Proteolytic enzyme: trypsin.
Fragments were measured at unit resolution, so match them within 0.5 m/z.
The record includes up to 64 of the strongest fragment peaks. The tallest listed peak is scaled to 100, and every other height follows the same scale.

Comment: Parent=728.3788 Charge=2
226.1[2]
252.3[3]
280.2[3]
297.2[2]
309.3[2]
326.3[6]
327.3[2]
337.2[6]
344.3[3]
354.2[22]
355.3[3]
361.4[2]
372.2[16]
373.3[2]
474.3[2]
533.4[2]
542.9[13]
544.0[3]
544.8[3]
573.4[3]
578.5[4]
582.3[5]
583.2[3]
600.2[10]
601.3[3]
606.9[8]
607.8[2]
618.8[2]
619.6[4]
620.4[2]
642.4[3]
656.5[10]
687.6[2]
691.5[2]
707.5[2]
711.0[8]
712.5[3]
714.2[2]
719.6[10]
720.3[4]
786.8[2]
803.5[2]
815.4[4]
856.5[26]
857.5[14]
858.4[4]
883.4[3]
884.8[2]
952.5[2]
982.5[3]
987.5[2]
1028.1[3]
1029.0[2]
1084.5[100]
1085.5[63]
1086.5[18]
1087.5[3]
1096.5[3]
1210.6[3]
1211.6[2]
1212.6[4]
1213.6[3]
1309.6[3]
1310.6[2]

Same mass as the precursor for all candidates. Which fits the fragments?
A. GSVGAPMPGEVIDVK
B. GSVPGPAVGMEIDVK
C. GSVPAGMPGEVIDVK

Answer: A

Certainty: 0.99
Peak annotations:
- b3-H2O, 226.1
- b5-H2O, 354.2
- b5-H2O isotope, 355.3
- b5, 372.2
- b5 isotope, 373.3
- y4, 474.3
- y10²⁺, 542.9
- y5, 573.4
- b7-H2O, 582.3
- b7, 600.2
- b7 isotope, 601.3
- y12²⁺, 606.9
- y13²⁺, 656.5
- precursor-H2O²⁺, 719.6
- y8, 856.5
- y8 isotope, 857.5
- b10, 883.4
- b11, 982.5
- y9, 987.5
- y10, 1084.5
- y10 isotope, 1085.5
- b13, 1210.6
- b13 isotope, 1211.6
- y12, 1212.6
- y12 isotope, 1213.6
- b14, 1309.6
- b14 isotope, 1310.6